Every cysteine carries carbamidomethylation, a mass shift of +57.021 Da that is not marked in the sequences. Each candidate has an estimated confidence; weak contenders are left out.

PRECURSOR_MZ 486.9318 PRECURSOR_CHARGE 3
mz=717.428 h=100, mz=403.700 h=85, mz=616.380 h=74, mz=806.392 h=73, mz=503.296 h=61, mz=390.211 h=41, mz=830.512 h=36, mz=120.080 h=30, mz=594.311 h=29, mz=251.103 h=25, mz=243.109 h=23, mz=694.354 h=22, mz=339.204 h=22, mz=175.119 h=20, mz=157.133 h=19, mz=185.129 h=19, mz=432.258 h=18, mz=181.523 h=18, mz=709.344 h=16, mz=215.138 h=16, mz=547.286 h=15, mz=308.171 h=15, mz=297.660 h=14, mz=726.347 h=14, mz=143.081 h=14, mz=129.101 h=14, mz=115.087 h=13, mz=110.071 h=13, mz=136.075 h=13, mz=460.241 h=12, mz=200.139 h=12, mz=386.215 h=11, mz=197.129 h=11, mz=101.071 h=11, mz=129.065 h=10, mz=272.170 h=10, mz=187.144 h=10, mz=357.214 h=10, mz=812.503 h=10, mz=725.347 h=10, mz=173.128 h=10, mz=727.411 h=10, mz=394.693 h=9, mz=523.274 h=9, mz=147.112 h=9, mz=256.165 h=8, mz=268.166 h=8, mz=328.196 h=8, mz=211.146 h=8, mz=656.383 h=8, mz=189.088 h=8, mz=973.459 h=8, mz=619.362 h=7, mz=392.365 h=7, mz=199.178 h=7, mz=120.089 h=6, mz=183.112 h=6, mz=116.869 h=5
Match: GANLIALPDAHNPR
Match confidence: confident
Elemental formula: C63H103N21O19; Error: -0.2 ppm; Matched intensity: 31%; Cleavages seen: 10 of 13; Taxon: Toxoplasma gondii; Measured neutral mass: 1457.774 Da; Stretches of unproven order: G1-A2, L4-A6
Matched peaks:
m/z 101.071: a2
m/z 110.071: immonium H
m/z 129.065: b2
m/z 175.119: y1
m/z 243.109: b3
m/z 272.170: y2
m/z 297.660: y5^2+
m/z 386.215: y3
m/z 394.693: y7-18^2+
m/z 403.700: y7^2+
m/z 460.241: y8^2+
m/z 523.274: y4
m/z 594.311: y5
m/z 709.344: y6
m/z 806.392: y7

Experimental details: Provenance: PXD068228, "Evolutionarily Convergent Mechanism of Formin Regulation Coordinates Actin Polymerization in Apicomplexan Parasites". Sample species: Toxoplasma gondii ME49. Recorded for this sample: strain: ME49; extract: in-gel tryptic digest. The sample was digested using trypsin. The data come from Orbitrap Eclipse.